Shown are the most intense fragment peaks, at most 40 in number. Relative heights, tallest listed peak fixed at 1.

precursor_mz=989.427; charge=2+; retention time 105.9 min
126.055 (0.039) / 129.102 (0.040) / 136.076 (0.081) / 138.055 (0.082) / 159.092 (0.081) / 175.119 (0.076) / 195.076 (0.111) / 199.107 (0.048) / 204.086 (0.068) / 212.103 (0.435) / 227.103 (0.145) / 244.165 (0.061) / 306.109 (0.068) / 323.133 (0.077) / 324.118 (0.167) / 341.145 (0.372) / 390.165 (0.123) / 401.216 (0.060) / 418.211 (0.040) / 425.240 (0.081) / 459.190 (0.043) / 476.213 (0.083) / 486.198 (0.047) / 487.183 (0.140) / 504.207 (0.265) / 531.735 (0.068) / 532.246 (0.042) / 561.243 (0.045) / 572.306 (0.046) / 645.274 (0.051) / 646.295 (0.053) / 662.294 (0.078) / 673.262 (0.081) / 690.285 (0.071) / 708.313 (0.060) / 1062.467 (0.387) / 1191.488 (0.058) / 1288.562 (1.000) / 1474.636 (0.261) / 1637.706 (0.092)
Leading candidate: NPEYWPEPQEFC[Carbamidomethyl]PER
Reliability: 99%
Elemental formula: C89H120N22O28S
Monoisotopic mass: 1976.8363 Da
Share of listed intensity explained: 85%
Protein's organism: Mus musculus
Neutral mass: 1976.839 Da
Stretches of unproven order: N1-P2, P6-E7, P8-E10, P13-E14
Interpreted peaks: imm Y = 136.08, imm W = 159.09, y1+ = 175.12, b2-NH3+ = 195.08, internal-PE-CO = 199.11, b2+ = 212.10, internal-PE = 227.10, b3-H2O+ = 323.13, b3-NH3+ = 324.12, b3+ = 341.15, internal-PEY = 390.17, y3+ = 401.22, a4+ = 476.21, b4-H2O+ = 486.20, b4-NH3+ = 487.18, b4+ = 504.21, y8++ = 531.74, y4+ = 561.24, a5+ = 662.29, b5-NH3+ = 673.26, b5+ = 690.29, y5+ = 708.31, y8+ = 1062.47, y10+ = 1288.56, y11+ = 1474.64, y12+ = 1637.71

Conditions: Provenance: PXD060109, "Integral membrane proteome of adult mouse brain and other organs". The specimen is from Mus musculus. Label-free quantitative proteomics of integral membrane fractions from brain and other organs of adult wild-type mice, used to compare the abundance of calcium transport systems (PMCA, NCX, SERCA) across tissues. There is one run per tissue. Sample conditions: genotype: wild type; material: intestine; extract: integral membrane fraction (carbonate-extracted); time: adult. Cleavage enzyme: trypsin.